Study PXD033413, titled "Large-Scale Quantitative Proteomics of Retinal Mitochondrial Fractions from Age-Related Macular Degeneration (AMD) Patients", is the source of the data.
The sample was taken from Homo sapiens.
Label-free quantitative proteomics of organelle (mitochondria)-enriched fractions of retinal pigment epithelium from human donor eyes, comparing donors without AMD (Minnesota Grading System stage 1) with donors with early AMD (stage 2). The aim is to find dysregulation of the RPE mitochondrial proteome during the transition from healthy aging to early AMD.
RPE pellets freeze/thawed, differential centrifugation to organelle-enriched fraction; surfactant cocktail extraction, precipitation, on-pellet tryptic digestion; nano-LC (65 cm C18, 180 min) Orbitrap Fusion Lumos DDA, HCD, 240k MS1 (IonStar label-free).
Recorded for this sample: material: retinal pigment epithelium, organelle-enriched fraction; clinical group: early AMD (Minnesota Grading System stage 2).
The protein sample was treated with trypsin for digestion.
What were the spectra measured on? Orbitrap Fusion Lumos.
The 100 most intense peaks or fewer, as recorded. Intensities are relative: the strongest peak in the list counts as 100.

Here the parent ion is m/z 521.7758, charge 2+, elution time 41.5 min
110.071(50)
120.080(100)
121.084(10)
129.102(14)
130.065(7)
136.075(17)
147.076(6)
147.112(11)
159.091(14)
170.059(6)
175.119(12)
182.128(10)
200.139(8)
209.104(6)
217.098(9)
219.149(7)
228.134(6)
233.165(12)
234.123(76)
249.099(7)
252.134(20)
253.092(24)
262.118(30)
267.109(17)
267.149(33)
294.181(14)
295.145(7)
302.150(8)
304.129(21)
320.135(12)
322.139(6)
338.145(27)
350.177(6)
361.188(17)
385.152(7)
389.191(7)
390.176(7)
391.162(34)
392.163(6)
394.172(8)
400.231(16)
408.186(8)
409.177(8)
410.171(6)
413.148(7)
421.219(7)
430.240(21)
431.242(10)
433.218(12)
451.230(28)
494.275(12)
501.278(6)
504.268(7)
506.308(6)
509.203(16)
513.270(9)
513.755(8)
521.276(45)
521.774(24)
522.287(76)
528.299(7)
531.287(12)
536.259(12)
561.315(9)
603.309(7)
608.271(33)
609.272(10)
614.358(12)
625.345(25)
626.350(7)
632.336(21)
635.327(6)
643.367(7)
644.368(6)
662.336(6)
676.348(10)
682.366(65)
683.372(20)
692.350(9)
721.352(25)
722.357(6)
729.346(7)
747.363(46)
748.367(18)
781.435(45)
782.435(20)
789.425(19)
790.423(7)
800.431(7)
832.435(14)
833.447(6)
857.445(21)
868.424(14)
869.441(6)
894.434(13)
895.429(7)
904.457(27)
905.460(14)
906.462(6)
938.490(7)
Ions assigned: 147.112 [y1 +K]; 294.181 [y2 +F]; 625.345 [y5 +PPH]; 682.366 [y6 +G]; 781.435 [y7 +V]; 262.118 [b2 +NF]; 361.188 [b3 +V]; 129.102 [y1-H2O]; 234.123 [a2]; 521.774 [p^2]; 252.134 [internal GPP]; 389.191 [internal GPPH]; 110.071 [Imm-H]; 120.080 [Imm-F]; 121.084 [Imm-F isotope]; 626.350 [y5 isotope]; 683.372 [y6 isotope]; 782.435 [y7 isotope]
Interpretation: NFVGPPHFK (confident)
Mods: none
Chemical formula: C51H71N13O11
Intensity explained: 34%
Protein: Cytoplasmic FMR1-interacting protein 2 (CYFIP2, Q96F07)
Position in protein: 931-939
Organism: Homo sapiens
Residues whose order the peaks leave open: N1-F2, P5-H7
Another precursor seems to contribute: FFDTTPTGR (2+), giving 175.119 [y1]; 295.145 [b2]; 410.171 [b3]; 430.240 [y4]; 531.287 [y5]; 632.336 [y6]; 747.363 [y7]; 894.434 [y8]